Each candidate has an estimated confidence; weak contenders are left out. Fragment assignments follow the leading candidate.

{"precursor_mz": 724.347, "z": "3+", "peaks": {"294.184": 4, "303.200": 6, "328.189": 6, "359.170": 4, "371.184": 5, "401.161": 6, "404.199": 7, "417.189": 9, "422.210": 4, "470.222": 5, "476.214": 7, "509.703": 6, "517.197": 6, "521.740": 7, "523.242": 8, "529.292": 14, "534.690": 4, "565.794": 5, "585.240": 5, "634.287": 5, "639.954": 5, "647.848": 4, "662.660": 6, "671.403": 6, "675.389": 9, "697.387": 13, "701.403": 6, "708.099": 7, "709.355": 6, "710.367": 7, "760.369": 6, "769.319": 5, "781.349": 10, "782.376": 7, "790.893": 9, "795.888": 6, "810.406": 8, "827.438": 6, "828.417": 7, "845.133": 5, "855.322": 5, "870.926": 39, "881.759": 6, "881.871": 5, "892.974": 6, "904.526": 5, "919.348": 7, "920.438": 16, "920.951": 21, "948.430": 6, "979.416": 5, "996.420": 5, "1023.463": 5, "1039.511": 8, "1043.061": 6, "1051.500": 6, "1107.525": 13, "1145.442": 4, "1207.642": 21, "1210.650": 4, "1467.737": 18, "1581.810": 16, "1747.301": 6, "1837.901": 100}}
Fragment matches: 303.200 (y_3), 529.292 (y_5), 697.387 (y_7), 790.893 (y_14(2+)), 870.926 (y_15(2+)), 1207.642 (y_11), 1467.737 (y_13), 1837.901 (y_16)
Putative IDs: {"ADFPC(+57.02)LMEPERQPAPEVGK": "good, 90%"}
Modified residues: carbamidomethylation on C5
Formula: C94H147N25O30S2
Calculated mass: 2170.0187 Da
Intensity explained: 37%
Backbone bonds with an ion: 8 of 18
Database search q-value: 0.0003
Organism: Mus musculus
Measured neutral mass: 2170.019 Da
Order not fixed by the main ion series: A1-F3, M7-E8, P9-Q12, P13-A14, P15-E16, V17-K19

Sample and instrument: Source organism: Mus musculus. Recorded for this sample: material: sperm from caudal epididymis; time: 8 weeks old; multiplexed genotypes: Tmem232 knockout and wild type. Peptides were generated by digestion with trypsin. Acquisition instrument: timsTOF Pro. Multiply charged fragments may be listed at their singly charged m/z, since the data were charge-deconvoluted.